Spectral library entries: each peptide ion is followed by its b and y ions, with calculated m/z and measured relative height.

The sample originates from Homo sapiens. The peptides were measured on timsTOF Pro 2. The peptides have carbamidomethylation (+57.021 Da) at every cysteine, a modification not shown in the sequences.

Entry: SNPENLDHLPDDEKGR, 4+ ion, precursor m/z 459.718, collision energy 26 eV
232.140 (5410) y2; 360.235 (6684) y3; 408.696 (9999) y7++; 489.278 (5000) y4; 591.281 (7089) y10++; 604.305 (6376) y5
647.823 (4336) y11++; 704.844 (5048) y12++; 719.332 (4846) y6; 816.385 (3010) y7; 1181.555 (2654) y10

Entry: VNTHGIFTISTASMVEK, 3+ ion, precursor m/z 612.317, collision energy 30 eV
276.155 (4738) y2; 375.224 (4277) y3; 383.194 (7050) y7++; 385.203 (520) b7++; 426.710 (8842) y8++; 435.727 (6298) b8++
452.225 (3930) b4; 509.247 (1098) b5; 586.309 (5200) b11++; 593.296 (5087) y5; 622.331 (7167) b6; 664.333 (1618) y6
665.344 (9999) b13++; 765.381 (4624) y7; 769.399 (4624) b7; 811.416 (3122) y15++; 852.413 (6762) y8; 870.447 (4277) b8
965.497 (4565) y9; 983.531 (3296) b9

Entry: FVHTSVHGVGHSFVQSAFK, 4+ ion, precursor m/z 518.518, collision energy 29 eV
294.181 (8139) y2; 365.218 (4038) y3; 452.250 (7885) y4; 511.264 (8075) b10++; 525.772 (4743) y9++; 554.283 (9999) y10++
572.283 (3654) b5; 579.794 (8334) b11++; 580.309 (7372) y5; 632.328 (4870) y12++; 679.377 (5961) y6; 810.408 (5834) b15++
844.431 (4550) y16++; 913.478 (2372) y8; 1021.521 (3398) b10

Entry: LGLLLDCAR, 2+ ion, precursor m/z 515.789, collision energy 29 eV
634.298 (9999) y5; 747.382 (4030) y6; 785.423 (2276) b7; 860.466 (2201) y7; 917.487 (5781) y8

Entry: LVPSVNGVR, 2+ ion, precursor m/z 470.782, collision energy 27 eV
331.209 (7460) y3; 445.252 (5082) y4; 544.320 (5634) y5; 631.352 (4475) y6; 667.377 (5854) b7; 728.405 (9999) y7